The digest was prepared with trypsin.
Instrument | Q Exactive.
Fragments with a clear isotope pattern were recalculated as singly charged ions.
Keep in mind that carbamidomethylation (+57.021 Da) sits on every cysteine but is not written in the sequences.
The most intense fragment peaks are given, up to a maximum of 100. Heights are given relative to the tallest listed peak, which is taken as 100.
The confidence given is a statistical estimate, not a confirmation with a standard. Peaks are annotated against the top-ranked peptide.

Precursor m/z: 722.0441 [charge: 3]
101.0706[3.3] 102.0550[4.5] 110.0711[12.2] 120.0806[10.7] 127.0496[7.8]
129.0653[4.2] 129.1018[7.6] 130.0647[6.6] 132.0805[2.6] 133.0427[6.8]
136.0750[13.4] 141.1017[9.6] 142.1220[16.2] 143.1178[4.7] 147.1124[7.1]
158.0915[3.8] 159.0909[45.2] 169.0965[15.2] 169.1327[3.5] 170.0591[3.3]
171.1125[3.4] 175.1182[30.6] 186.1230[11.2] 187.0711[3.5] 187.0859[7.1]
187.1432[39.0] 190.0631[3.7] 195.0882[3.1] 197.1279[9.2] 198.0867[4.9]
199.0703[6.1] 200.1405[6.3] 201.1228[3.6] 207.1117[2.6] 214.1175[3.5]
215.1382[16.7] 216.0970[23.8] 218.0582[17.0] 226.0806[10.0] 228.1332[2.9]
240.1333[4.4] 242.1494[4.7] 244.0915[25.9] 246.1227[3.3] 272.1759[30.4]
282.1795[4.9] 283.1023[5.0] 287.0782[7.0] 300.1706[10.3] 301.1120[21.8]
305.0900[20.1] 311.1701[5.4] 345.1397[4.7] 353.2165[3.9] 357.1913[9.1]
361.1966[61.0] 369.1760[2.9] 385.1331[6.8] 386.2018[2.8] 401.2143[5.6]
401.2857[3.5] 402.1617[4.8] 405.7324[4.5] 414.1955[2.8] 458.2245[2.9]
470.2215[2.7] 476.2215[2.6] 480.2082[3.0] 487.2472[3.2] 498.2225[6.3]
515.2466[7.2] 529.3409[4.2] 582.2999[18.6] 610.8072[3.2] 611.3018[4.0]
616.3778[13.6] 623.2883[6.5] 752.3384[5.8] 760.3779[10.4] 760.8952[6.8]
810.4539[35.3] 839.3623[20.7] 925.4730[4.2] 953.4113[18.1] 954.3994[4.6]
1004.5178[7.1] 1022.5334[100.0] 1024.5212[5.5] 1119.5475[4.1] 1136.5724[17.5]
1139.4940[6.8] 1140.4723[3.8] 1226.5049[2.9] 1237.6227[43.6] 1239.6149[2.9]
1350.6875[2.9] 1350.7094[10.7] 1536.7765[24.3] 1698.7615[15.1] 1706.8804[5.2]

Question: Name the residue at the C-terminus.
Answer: R, that is, arginine.

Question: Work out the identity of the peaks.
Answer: 175.12 (y1 +R), 401.29 (y3 +LL), 529.34 (y4 +Q), 616.38 (y5 +S), 810.45 (y7 +GH), 405.73 (y7++), 925.47 (y8 +D), 1022.53 (y9 +P), 1136.57 (y10 +N), 1237.62 (y11 +T), 1350.71 (y12 +I), 1536.78 (y13 +W), 1706.88 (y15 +GI), 215.14 (b2 +IT), 458.22 (b4 +NE), 515.25 (b5 +G), 1239.61 (b11), 158.09 (y1-NH3), 1004.52 (y9-H2O), 1119.55 (y10-NH3), 610.81 (y11-NH3++), 760.38 (y13-NH3++), 197.13 (b2-H2O), 311.17 (b3-H2O), 498.22 (b5-NH3), 611.30 (b6-NH3), 187.14 (a2), 487.25 (a5), 143.12 (int GI-CO), 171.11 (int GI), 187.07 (int EG), 195.09 (int GH), 198.09 (int TN-H2O), 216.10 (int TN), 226.08 (int NE-H2O), 242.15 (int QL), 244.09 (int NE), 272.18 (int IW-CO), 283.10 (int NEG-H2O), 300.17 (int IW), 301.11 (int NEG), 345.14 (int TNE), 357.19 (int GIW), 401.21 (int WIT), 402.16 (int TNEG), 414.20 (int NEGI), 101.07 (Imm-Q), 102.06 (Imm-E), 110.07 (Imm-H), 159.09 (Imm-W)

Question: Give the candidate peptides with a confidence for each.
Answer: ITNEGIWITNPDGHSQLLR
Conf.: near certain
Alternatives: none in contention

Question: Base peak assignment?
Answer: Identity of m/z 1022.5334: y9 - the last 9 residues (PDGHSQLLR), charge 1+.

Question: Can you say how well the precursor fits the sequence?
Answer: The calculated m/z is 722.0430, so the error is +1.5 ppm.

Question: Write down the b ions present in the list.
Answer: b2, b4, b5 and b11.

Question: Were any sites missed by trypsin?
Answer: Zero missed sites.